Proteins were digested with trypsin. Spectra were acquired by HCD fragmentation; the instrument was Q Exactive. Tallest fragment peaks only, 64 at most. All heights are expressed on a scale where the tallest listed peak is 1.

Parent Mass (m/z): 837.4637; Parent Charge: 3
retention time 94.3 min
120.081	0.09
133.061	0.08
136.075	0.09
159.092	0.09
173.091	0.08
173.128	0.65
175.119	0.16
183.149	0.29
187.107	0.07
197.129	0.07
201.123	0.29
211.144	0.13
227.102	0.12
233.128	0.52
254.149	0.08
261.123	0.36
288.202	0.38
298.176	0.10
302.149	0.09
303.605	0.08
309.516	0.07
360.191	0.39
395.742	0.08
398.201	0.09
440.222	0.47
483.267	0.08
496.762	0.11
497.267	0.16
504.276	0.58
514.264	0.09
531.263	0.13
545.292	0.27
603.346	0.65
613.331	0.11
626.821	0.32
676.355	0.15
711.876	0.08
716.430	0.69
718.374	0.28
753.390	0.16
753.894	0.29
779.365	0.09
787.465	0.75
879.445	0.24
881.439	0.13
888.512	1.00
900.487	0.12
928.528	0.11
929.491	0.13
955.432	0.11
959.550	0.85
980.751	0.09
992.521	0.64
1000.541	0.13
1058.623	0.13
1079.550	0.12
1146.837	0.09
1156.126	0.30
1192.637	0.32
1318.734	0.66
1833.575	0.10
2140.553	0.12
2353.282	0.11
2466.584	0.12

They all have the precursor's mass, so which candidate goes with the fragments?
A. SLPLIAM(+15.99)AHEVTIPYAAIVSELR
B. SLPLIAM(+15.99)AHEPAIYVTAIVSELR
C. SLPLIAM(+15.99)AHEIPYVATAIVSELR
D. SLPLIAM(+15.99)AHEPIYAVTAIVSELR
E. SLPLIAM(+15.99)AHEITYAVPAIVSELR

C (SLPLIAM(+15.99)AHEIPYVATAIVSELR).

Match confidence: 0.99
Ion assignments: imm Y 136.075; int. AT 173.091; a2 173.128; y1 175.119; int. LP-28 183.149; int. VS 187.107; b2 201.123; int. LP 211.144; int. PY-28 233.128; int. PY 261.123; y2 288.202; b3 298.176; int. PYV 360.191; y4 504.276; y5 603.346; y6 716.430; y7 787.465; y8 888.512; y9 959.550; y10 1058.623; b10 1079.550; b11 1192.637; y12 1318.734